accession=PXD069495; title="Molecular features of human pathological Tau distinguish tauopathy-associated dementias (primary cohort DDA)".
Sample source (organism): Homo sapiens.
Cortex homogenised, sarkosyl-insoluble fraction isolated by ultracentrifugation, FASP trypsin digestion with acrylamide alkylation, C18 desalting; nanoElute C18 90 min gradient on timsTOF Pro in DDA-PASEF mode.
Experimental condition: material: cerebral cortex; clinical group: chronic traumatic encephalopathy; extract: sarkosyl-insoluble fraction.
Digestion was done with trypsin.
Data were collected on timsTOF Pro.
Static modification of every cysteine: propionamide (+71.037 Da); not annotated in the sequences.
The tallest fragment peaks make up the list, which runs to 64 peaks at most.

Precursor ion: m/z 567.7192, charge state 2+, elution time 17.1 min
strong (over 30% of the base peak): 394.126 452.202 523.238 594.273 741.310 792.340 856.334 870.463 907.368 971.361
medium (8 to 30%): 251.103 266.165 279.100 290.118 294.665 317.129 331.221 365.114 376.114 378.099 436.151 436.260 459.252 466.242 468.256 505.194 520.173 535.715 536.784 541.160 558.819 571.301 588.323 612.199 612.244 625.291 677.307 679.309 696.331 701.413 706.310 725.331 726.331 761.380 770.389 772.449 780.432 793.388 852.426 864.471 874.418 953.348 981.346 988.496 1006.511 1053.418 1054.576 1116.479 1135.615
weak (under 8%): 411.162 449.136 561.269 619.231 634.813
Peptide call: YDDM[Oxidation]AACMK
Estimated confidence: 0.99
Mods: oxidation on M4
Mass error: +4.1 ppm
Intensity explained: 55%
Backbone bonds with an ion: 6 of 8
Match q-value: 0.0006
Species: Homo sapiens
Observed mass: 1133.424 Da
Order not shown by the fragments: C7-K9
Peak annotations: 251.103 (a2), 279.100 (b2), 290.118 (int M[Oxidation]AA), 317.129 (int AAC), 376.114 (b3-H2O), 378.099 (int DDM[Oxidation]), 394.126 (b3), 449.136 (int DDM[Oxidation]A), 452.202 (y3), 523.238 (y4), 535.715 (precursor-CH4SO 2+), 541.160 (b4), 594.273 (y5), 612.199 (b5), 741.310 (y6), 792.340 (y7-CH4SO), 856.334 (y7), 907.368 (y8-CH4SO), 953.348 (y8-H2O), 971.361 (y8)